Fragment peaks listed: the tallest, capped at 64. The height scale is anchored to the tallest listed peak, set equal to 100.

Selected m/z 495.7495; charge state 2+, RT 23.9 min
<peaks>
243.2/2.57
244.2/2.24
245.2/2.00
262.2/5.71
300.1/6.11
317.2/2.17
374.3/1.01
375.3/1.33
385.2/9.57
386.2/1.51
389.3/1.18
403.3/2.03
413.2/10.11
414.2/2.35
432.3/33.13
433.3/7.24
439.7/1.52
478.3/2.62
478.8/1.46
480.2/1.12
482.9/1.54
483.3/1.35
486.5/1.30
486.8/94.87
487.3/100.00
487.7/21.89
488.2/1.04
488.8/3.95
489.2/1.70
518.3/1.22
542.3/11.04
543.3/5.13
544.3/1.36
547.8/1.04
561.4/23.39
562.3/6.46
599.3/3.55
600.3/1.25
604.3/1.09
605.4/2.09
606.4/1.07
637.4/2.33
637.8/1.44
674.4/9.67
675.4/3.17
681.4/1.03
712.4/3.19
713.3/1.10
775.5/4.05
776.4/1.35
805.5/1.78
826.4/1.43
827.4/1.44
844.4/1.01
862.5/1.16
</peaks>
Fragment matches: 262.2 -> y2 +DK | 432.3 -> y4 +GL | 561.4 -> y5 +E | 674.4 -> y6 +L | 403.3 -> y7++ +M | 317.2 -> b3 +QGM | 300.1 -> b3-NH3 | 413.2 -> b4-NH3 | 542.3 -> b5-NH3 | 599.3 -> b6-NH3 | 712.4 -> b7-NH3 | 486.8 -> precursor-H2O++ | 433.3 -> y4 iso1 | 562.3 -> y5 iso1 | 600.3 -> b6-NH3 iso1 | 675.4 -> y6 iso1 | 713.3 -> b7-NH3 iso1
Candidate: QGMLEGLDK - confident
Modifications: none | Chemical formula: C41H71N11O15S | Mass error: -0.7 ppm | Matched intensity: 54% | Bond coverage: 5 of 8 | From protein: Chaperonin GroEL (groEL, B7GPR8) | Location: 13-21 | Protein's organism: Bifidobacterium longum

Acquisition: Species in the dataset: Bifidobacterium longum subsp. infantis and Bifidobacterium longum subsp. infantis ATCC 15697 = JCM 1222 = DSM 20088. Enzyme: trypsin. The instrument used was Orbitrap Fusion. Fragments were measured at unit resolution, so match them within 0.5 m/z.